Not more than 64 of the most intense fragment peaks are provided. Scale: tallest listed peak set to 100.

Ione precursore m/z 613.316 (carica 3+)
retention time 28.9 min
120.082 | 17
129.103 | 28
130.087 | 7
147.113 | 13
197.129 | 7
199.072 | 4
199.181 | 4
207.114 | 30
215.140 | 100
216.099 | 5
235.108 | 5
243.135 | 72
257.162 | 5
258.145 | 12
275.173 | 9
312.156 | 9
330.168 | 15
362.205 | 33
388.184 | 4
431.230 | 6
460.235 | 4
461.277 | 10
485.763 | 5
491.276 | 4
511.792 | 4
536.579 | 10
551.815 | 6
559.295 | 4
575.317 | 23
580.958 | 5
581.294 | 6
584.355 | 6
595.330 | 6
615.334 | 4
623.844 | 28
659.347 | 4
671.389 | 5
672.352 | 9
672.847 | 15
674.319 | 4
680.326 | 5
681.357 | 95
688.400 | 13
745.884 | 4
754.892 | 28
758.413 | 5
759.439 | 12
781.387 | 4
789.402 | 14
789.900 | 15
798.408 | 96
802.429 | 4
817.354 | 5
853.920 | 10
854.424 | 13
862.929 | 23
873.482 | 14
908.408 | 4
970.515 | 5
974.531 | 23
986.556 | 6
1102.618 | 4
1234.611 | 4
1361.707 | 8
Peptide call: LESFN[Deamidated]GSKTNALNVSQK, 0.99
Modifications: deamidation on N5; Chemical formula: C78H128N22O29; From protein: BRISC and BRCA1-A complex member 1 (BABAM1, Q9NWV8); Organism: Homo sapiens; Observed mass: 1836.926 Da
Fragment assignments: 120.082 F immonium, 129.103 y1-H2O, 130.087 y1-NH3, 147.113 y1, 207.114 internal SF-CO, 215.140 a2, 216.099 internal TN, 235.108 internal SF, 243.135 b2, 257.162 y2-H2O, 258.145 y2-NH3, 275.173 y2, 312.156 b3-H2O, 330.168 b3, 362.205 y3, 388.184 internal N[Deamidated]GSK, 461.277 y4, 551.815 y10 2+, 575.317 y5, 595.330 y11 2+, 615.334 y12-NH3 2+, 623.844 y12 2+, 672.352 y13-H2O 2+, 672.847 y13-NH3 2+, 681.357 y13 2+, 688.400 y6, 745.884 y14-H2O 2+, 754.892 y14 2+, 759.439 y7, 789.402 y15-H2O 2+, 789.900 y15-NH3 2+, 798.408 y15 2+, 853.920 y16-H2O 2+, 854.424 y16-NH3 2+, 862.929 y16 2+, 873.482 y8, 974.531 y9, 1102.618 y10, 1361.707 y13

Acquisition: The biological material was derived from Homo sapiens. The sample was digested using trypsin. Peptide fragmentation: HCD.